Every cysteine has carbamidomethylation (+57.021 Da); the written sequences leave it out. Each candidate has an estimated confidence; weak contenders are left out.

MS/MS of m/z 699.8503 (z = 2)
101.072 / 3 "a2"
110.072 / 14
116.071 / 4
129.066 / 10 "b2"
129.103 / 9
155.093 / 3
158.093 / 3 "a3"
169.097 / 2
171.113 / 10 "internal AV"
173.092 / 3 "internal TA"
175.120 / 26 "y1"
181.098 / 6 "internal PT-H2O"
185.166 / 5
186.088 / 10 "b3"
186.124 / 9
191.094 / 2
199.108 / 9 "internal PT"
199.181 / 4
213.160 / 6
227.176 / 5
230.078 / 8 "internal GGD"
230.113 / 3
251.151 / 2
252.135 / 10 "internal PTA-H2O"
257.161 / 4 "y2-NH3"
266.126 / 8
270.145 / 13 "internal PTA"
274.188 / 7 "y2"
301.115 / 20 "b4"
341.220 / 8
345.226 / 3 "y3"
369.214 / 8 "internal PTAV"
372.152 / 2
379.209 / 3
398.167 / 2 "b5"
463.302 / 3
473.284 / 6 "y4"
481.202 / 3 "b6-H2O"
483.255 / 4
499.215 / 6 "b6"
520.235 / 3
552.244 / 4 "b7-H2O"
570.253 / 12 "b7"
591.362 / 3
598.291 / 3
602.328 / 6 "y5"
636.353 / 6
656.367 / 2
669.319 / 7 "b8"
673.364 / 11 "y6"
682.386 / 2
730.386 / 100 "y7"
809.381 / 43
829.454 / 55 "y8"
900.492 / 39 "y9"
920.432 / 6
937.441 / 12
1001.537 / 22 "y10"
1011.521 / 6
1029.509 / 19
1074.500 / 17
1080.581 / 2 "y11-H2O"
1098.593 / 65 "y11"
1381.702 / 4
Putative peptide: AGGDPTAVGAEQAVR
Conf.: 99%
Modified residues: none
Explained intensity: 69%
From protein: Atrazine chlorohydrolase (atzA, A0ABY3ZB80)
Location: 337-351
Organism: Streptomyces rimosus

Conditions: organism=Streptomyces rimosus subsp. rimosus. Conditions of this sample: material: cells. The protease used was trypsin. Acquired on Q Exactive HF. Note that fragments of known charge are reported as if singly charged.